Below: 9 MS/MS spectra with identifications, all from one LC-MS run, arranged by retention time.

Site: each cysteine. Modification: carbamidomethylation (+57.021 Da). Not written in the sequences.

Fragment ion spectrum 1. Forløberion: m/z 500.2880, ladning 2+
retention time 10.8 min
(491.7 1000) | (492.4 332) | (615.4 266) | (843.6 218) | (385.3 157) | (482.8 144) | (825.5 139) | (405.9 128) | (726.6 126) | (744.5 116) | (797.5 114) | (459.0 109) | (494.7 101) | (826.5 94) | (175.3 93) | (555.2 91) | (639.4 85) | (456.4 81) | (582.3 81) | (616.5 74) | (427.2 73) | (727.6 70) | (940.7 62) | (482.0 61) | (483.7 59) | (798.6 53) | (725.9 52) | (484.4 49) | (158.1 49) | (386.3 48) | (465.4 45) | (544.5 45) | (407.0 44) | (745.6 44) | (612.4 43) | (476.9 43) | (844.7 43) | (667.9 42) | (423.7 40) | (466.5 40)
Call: RVEAVGNVR
ID confidence: 99%
Modified residues: none; Precursor error: -0.7 ppm
What each peak is:
(491.7 1000) (precursor-H2O(2+)) | (492.4 332) (n/a) | (615.4 266) (y6) | (843.6 218) (y8) | (385.3 157) (b3) | (482.8 144) (n/a) | (825.5 139) (b8) | (405.9 128) (n/a) | (726.6 126) (b7) | (744.5 116) (y7) | (797.5 114) (a8) | (459.0 109) (n/a) | (494.7 101) (n/a) | (826.5 94) (n/a) | (175.3 93) (y1) | (555.2 91) (n/a) | (639.4 85) (n/a) | (456.4 81) (b4) | (582.3 81) (n/a) | (616.5 74) (y6 M+1) | (427.2 73) (n/a) | (727.6 70) (b7 M+1) | (940.7 62) (n/a) | (482.0 61) (n/a) | (483.7 59) (n/a) | (798.6 53) (n/a) | (725.9 52) (n/a) | (484.4 49) (n/a) | (158.1 49) (y1-NH3) | (386.3 48) (b3 M+1) | (465.4 45) (n/a) | (544.5 45) (y5) | (407.0 44) (n/a) | (745.6 44) (y7 M+1) | (612.4 43) (b6) | (476.9 43) (n/a) | (844.7 43) (y8 M+1) | (667.9 42) (n/a) | (423.7 40) (n/a) | (466.5 40) (n/a)

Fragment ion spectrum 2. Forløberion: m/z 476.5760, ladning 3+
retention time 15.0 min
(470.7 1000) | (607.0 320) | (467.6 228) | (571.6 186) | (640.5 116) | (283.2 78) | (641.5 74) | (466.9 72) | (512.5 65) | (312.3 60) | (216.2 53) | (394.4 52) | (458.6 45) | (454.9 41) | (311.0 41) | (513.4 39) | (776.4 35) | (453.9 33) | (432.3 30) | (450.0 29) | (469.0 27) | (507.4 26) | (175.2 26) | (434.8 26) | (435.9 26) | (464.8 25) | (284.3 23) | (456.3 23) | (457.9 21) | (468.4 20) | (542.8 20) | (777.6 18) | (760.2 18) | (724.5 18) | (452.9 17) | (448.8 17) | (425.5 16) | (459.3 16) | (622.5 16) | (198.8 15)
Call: NTAGAANHQAVAFR
ID confidence: 90%
Modified residues: none; Precursor error: -0.3 ppm
What each peak is:
(470.7 1000) (precursor-H2O(3+)) | (607.0 320) (y12(2+)) | (467.6 228) (n/a) | (571.6 186) (y11(2+)) | (640.5 116) (n/a) | (283.2 78) (n/a) | (641.5 74) (n/a) | (466.9 72) (n/a) | (512.5 65) (n/a) | (312.3 60) (n/a) | (216.2 53) (b2) | (394.4 52) (n/a) | (458.6 45) (n/a) | (454.9 41) (n/a) | (311.0 41) (n/a) | (513.4 39) (n/a) | (776.4 35) (n/a) | (453.9 33) (n/a) | (432.3 30) (n/a) | (450.0 29) (n/a) | (469.0 27) (n/a) | (507.4 26) (y9(2+)) | (175.2 26) (y1) | (434.8 26) (n/a) | (435.9 26) (n/a) | (464.8 25) (n/a) | (284.3 23) (n/a) | (456.3 23) (n/a) | (457.9 21) (n/a) | (468.4 20) (n/a) | (542.8 20) (n/a) | (777.6 18) (n/a) | (760.2 18) (n/a) | (724.5 18) (n/a) | (452.9 17) (n/a) | (448.8 17) (n/a) | (425.5 16) (n/a) | (459.3 16) (n/a) | (622.5 16) (n/a) | (198.8 15) (n/a)

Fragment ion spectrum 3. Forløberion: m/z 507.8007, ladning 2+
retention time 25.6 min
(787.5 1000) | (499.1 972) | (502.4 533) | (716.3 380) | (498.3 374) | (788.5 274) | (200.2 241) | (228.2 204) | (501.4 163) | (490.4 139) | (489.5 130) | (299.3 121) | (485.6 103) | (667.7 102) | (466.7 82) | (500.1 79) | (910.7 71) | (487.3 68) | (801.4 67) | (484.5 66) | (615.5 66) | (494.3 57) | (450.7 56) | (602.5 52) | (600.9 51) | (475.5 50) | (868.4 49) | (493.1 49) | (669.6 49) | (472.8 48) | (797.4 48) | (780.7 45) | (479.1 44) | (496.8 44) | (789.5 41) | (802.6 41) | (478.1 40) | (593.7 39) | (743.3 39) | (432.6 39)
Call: NLANSALIAK
ID confidence: 99%
Modified residues: none; Precursor error: -0.1 ppm
What each peak is:
(787.5 1000) (y8) | (499.1 972) (precursor-H2O(2+)) | (502.4 533) (n/a) | (716.3 380) (y7) | (498.3 374) (n/a) | (788.5 274) (y8 M+1) | (200.2 241) (a2 or y2-H2O) | (228.2 204) (b2) | (501.4 163) (n/a) | (490.4 139) (n/a) | (489.5 130) (n/a) | (299.3 121) (b3) | (485.6 103) (n/a) | (667.7 102) (n/a) | (466.7 82) (n/a) | (500.1 79) (n/a) | (910.7 71) (n/a) | (487.3 68) (n/a) | (801.4 67) (n/a) | (484.5 66) (n/a) | (615.5 66) (n/a) | (494.3 57) (n/a) | (450.7 56) (n/a) | (602.5 52) (y6) | (600.9 51) (n/a) | (475.5 50) (n/a) | (868.4 49) (b9) | (493.1 49) (n/a) | (669.6 49) (n/a) | (472.8 48) (n/a) | (797.4 48) (b8) | (780.7 45) (n/a) | (479.1 44) (n/a) | (496.8 44) (n/a) | (789.5 41) (n/a) | (802.6 41) (n/a) | (478.1 40) (n/a) | (593.7 39) (n/a) | (743.3 39) (n/a) | (432.6 39) (n/a)

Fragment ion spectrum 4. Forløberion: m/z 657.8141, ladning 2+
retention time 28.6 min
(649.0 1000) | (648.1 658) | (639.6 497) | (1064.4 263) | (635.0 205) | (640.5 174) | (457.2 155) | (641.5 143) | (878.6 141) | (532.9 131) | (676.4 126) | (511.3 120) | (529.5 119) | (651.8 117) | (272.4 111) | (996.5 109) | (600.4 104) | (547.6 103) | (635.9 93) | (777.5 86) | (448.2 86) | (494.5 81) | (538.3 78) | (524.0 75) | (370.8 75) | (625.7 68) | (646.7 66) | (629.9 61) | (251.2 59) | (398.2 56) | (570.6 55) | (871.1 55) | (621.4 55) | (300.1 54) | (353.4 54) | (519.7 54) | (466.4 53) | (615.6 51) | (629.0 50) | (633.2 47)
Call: SYWTTEVETAK
ID confidence: 99%
Modified residues: none; Precursor error: -0.2 ppm
What each peak is:
(649.0 1000) (precursor-H2O(2+)) | (648.1 658) (n/a) | (639.6 497) (b5) | (1064.4 263) (y9) | (635.0 205) (n/a) | (640.5 174) (b5 M+1) | (457.2 155) (n/a) | (641.5 143) (n/a) | (878.6 141) (y8) | (532.9 131) (y9(2+)) | (676.4 126) (y6) | (511.3 120) (n/a) | (529.5 119) (n/a) | (651.8 117) (n/a) | (272.4 111) (n/a) | (996.5 109) (b8) | (600.4 104) (n/a) | (547.6 103) (y5) | (635.9 93) (n/a) | (777.5 86) (y7) | (448.2 86) (y4) | (494.5 81) (n/a) | (538.3 78) (b4) | (524.0 75) (n/a) | (370.8 75) (n/a) | (625.7 68) (n/a) | (646.7 66) (n/a) | (629.9 61) (n/a) | (251.2 59) (b2) | (398.2 56) (n/a) | (570.6 55) (n/a) | (871.1 55) (n/a) | (621.4 55) (b5-H2O) | (300.1 54) (n/a) | (353.4 54) (n/a) | (519.7 54) (n/a) | (466.4 53) (n/a) | (615.6 51) (n/a) | (629.0 50) (n/a) | (633.2 47) (n/a)

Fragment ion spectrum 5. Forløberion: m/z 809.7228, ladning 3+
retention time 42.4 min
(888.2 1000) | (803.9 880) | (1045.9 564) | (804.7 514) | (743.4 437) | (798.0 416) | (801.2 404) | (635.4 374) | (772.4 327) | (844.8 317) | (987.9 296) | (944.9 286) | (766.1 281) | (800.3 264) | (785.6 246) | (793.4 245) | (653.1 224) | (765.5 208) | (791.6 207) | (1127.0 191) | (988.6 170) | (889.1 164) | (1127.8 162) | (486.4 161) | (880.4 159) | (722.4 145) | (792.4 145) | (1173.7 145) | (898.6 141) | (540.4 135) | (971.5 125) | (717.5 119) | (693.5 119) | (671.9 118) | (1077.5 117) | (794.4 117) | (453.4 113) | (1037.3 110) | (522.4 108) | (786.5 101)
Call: (ac)-ASHDSISASPTSASDSVFNHLVR
ID confidence: 99%
Modified residues: acetylation on the N-terminus; Precursor error: +0.1 ppm
What each peak is:
(888.2 1000) (y17(2+)) | (803.9 880) (precursor-H2O(3+)) | (1045.9 564) (y20(2+)) | (804.7 514) (n/a) | (743.4 437) (y21(3+)) | (798.0 416) (n/a) | (801.2 404) (n/a) | (635.4 374) (n/a) | (772.4 327) (b16(2+) or y22(3+)) | (844.8 317) (y16(2+)) | (987.9 296) (y19(2+)) | (944.9 286) (y18(2+)) | (766.1 281) (n/a) | (800.3 264) (n/a) | (785.6 246) (y6) | (793.4 245) (b8-H2O) | (653.1 224) (b6 or y19-H2O(3+)) | (765.5 208) (y14(2+)) | (791.6 207) (n/a) | (1127.0 191) (b22(2+)) | (988.6 170) (n/a) | (889.1 164) (n/a) | (1127.8 162) (n/a) | (486.4 161) (y8(2+)) | (880.4 159) (b9-H2O) | (722.4 145) (b7-H2O) | (792.4 145) (n/a) | (1173.7 145) (y10) | (898.6 141) (b9) | (540.4 135) (n/a) | (971.5 125) (y8) | (717.5 119) (n/a) | (693.5 119) (n/a) | (671.9 118) (n/a) | (1077.5 117) (b21(2+)) | (794.4 117) (b8-H2O M+1) | (453.4 113) (b4) | (1037.3 110) (n/a) | (522.4 108) (n/a) | (786.5 101) (y6 M+1)

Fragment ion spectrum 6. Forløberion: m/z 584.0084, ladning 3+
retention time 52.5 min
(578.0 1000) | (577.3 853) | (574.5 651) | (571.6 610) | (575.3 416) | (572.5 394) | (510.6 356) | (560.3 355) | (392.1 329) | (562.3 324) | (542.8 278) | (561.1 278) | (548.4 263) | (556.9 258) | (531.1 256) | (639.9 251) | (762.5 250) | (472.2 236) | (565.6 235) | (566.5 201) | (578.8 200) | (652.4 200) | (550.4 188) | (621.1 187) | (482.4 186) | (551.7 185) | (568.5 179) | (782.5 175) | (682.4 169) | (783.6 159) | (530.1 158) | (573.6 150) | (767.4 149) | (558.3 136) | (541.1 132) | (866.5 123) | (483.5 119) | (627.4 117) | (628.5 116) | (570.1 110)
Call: IILGLSPGELSVVNPNK
ID confidence: 90%
Modified residues: none; Precursor error: -0.2 ppm
What each peak is:
(578.0 1000) (n/a) | (577.3 853) (y11(2+)) | (574.5 651) (n/a) | (571.6 610) (y5) | (575.3 416) (n/a) | (572.5 394) (n/a) | (510.6 356) (b5) | (560.3 355) (n/a) | (392.1 329) (n/a) | (562.3 324) (n/a) | (542.8 278) (n/a) | (561.1 278) (n/a) | (548.4 263) (n/a) | (556.9 258) (n/a) | (531.1 256) (n/a) | (639.9 251) (n/a) | (762.5 250) (y15(2+)) | (472.2 236) (n/a) | (565.6 235) (n/a) | (566.5 201) (n/a) | (578.8 200) (n/a) | (652.4 200) (n/a) | (550.4 188) (n/a) | (621.1 187) (y12(2+)) | (482.4 186) (n/a) | (551.7 185) (n/a) | (568.5 179) (n/a) | (782.5 175) (n/a) | (682.4 169) (n/a) | (783.6 159) (n/a) | (530.1 158) (n/a) | (573.6 150) (n/a) | (767.4 149) (n/a) | (558.3 136) (n/a) | (541.1 132) (b11(2+)) | (866.5 123) (n/a) | (483.5 119) (n/a) | (627.4 117) (n/a) | (628.5 116) (n/a) | (570.1 110) (n/a)

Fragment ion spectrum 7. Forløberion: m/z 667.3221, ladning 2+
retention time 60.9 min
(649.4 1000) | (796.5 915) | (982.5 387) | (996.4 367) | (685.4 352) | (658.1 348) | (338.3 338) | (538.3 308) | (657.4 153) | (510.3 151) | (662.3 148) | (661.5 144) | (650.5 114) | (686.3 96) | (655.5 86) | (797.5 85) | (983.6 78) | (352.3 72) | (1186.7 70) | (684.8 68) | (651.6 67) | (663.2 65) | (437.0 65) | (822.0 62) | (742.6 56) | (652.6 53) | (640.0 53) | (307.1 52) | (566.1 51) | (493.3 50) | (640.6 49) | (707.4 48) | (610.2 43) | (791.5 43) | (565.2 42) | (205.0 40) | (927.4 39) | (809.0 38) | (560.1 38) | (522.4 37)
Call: FGFWFPVDYR
ID confidence: 99%
Modified residues: none; Precursor error: +0.4 ppm
What each peak is:
(649.4 1000) (y5) | (796.5 915) (y6) | (982.5 387) (y7) | (996.4 367) (b8) | (685.4 352) (b5) | (658.1 348) (precursor-H2O(2+)) | (338.3 338) (y2) | (538.3 308) (b4) | (657.4 153) (a5) | (510.3 151) (a4) | (662.3 148) (n/a) | (661.5 144) (n/a) | (650.5 114) (y5 M+1) | (686.3 96) (b5 M+1) | (655.5 86) (n/a) | (797.5 85) (y6 M+1) | (983.6 78) (y7 M+1) | (352.3 72) (b3) | (1186.7 70) (y9) | (684.8 68) (n/a) | (651.6 67) (n/a) | (663.2 65) (n/a) | (437.0 65) (n/a) | (822.0 62) (n/a) | (742.6 56) (n/a) | (652.6 53) (n/a) | (640.0 53) (n/a) | (307.1 52) (n/a) | (566.1 51) (n/a) | (493.3 50) (n/a) | (640.6 49) (n/a) | (707.4 48) (n/a) | (610.2 43) (n/a) | (791.5 43) (n/a) | (565.2 42) (n/a) | (205.0 40) (n/a) | (927.4 39) (n/a) | (809.0 38) (n/a) | (560.1 38) (n/a) | (522.4 37) (n/a)

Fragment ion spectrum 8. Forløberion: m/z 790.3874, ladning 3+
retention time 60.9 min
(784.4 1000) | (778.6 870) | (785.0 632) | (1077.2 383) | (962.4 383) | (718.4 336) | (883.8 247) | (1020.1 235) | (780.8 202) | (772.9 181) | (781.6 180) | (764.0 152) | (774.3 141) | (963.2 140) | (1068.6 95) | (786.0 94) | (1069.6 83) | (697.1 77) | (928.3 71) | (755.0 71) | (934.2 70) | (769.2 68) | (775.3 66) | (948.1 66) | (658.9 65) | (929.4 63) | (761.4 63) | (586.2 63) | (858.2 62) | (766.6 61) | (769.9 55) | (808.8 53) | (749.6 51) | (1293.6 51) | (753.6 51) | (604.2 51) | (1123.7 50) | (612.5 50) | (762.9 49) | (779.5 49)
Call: DTNDGTEQALVAELSALDEHLK
ID confidence: 90%
Modified residues: none; Precursor error: +0.4 ppm
What each peak is:
(784.4 1000) (precursor-H2O(3+)) | (778.6 870) (n/a) | (785.0 632) (n/a) | (1077.2 383) (y20(2+)) | (962.4 383) (y18(2+)) | (718.4 336) (y20(3+)) | (883.8 247) (y16(2+)) | (1020.1 235) (y19(2+)) | (780.8 202) (n/a) | (772.9 181) (b15(2+)) | (781.6 180) (n/a) | (764.0 152) (b15-H2O(2+)) | (774.3 141) (n/a) | (963.2 140) (n/a) | (1068.6 95) (n/a) | (786.0 94) (n/a) | (1069.6 83) (n/a) | (697.1 77) (n/a) | (928.3 71) (n/a) | (755.0 71) (y14(2+)) | (934.2 70) (y17(2+)) | (769.2 68) (n/a) | (775.3 66) (n/a) | (948.1 66) (n/a) | (658.9 65) (n/a) | (929.4 63) (n/a) | (761.4 63) (n/a) | (586.2 63) (b6-H2O) | (858.2 62) (n/a) | (766.6 61) (n/a) | (769.9 55) (n/a) | (808.8 53) (n/a) | (749.6 51) (n/a) | (1293.6 51) (n/a) | (753.6 51) (n/a) | (604.2 51) (b6) | (1123.7 50) (n/a) | (612.5 50) (n/a) | (762.9 49) (n/a) | (779.5 49) (n/a)

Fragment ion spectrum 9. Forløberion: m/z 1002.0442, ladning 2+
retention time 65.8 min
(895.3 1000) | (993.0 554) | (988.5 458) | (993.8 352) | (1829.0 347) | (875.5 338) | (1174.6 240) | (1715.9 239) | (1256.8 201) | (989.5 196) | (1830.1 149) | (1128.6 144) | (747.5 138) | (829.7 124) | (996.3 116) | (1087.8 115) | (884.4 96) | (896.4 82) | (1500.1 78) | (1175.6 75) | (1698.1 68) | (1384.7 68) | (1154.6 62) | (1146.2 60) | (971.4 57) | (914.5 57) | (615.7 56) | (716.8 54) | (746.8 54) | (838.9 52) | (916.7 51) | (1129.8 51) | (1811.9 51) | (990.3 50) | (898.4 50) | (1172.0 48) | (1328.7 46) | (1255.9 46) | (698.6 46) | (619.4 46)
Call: LTPSGLFLSVLQQDSEIR
ID confidence: 99%
Modified residues: none; Precursor error: +0.2 ppm
What each peak is:
(895.3 1000) (y16(2+)) | (993.0 554) (precursor-H2O(2+)) | (988.5 458) (y8) | (993.8 352) (n/a) | (1829.0 347) (b17) | (875.5 338) (y7) | (1174.6 240) (y10) | (1715.9 239) (b16) | (1256.8 201) (b12) | (989.5 196) (y8 M+1) | (1830.1 149) (b17 M+1) | (1128.6 144) (b11) | (747.5 138) (y6) | (829.7 124) (b8) | (996.3 116) (n/a) | (1087.8 115) (y9) | (884.4 96) (n/a) | (896.4 82) (n/a) | (1500.1 78) (n/a) | (1175.6 75) (y10 M+1) | (1698.1 68) (n/a) | (1384.7 68) (b13) | (1154.6 62) (n/a) | (1146.2 60) (n/a) | (971.4 57) (y8-NH3) | (914.5 57) (n/a) | (615.7 56) (n/a) | (716.8 54) (n/a) | (746.8 54) (n/a) | (838.9 52) (n/a) | (916.7 51) (b9) | (1129.8 51) (b11 M+1) | (1811.9 51) (b17-NH3) | (990.3 50) (n/a) | (898.4 50) (b9-H2O) | (1172.0 48) (n/a) | (1328.7 46) (n/a) | (1255.9 46) (n/a) | (698.6 46) (b7-H2O) | (619.4 46) (y5)

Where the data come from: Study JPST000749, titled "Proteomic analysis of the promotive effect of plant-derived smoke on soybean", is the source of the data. The study uses proteomics to examine how plant-derived smoke promotes the growth of soybean. Recorded for this sample: organism: Glycine max (soybean). The protease used was trypsin. Measured on LTQ Orbitrap. Fragment masses are of low resolution, good to about 0.5 m/z.